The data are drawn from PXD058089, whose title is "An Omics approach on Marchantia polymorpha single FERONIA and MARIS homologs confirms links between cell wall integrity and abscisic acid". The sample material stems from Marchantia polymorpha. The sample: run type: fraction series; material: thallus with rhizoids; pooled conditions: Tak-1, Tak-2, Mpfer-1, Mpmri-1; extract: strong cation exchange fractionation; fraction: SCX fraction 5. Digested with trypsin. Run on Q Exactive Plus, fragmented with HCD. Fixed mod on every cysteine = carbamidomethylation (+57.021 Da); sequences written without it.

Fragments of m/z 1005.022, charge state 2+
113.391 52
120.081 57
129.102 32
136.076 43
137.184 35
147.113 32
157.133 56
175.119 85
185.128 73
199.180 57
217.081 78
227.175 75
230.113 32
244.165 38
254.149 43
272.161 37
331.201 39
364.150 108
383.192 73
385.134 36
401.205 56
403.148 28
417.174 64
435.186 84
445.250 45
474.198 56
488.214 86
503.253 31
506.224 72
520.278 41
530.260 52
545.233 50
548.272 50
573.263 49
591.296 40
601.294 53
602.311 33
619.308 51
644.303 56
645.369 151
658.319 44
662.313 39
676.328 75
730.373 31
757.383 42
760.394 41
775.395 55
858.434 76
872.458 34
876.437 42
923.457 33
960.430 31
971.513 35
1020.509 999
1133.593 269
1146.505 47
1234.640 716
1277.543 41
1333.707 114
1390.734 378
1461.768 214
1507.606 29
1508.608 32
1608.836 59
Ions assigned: 120.081 [imm(F)], 136.076 [imm(Y)], 157.133 [a2], 175.119 [y1], 185.128 [b2], 217.081 [int SE], 244.165 [a3], 254.149 [b3-H2O], 272.161 [b3], 364.150 [int SEF], 383.192 [b4-H2O], 401.205 [b4], 435.186 [int SEFA], 445.250 [y4], 520.278 [a5], 530.260 [b5-H2O], 548.272 [b5], 601.294 [b6-H2O], 619.308 [b6], 645.369 [y6], 658.319 [b7-H2O], 676.328 [b7], 757.383 [b8-H2O], 760.394 [y7], 775.395 [b8], 858.434 [b9-H2O], 876.437 [b9], 923.457 [y8], 971.513 [b10-H2O], 1020.509 [y9], 1133.593 [y10], 1234.640 [y11], 1333.707 [y12], 1390.734 [y13], 1461.768 [y14], 1608.836 [y15]
Candidate: ALSEFAGVTLPYDTVNGVR [firm]
PTMs: none
Formula: C90H141N23O29
Calculated mass: 2008.0266 Da
Share of listed intensity explained: 78%
Taxon: Marchantia polymorpha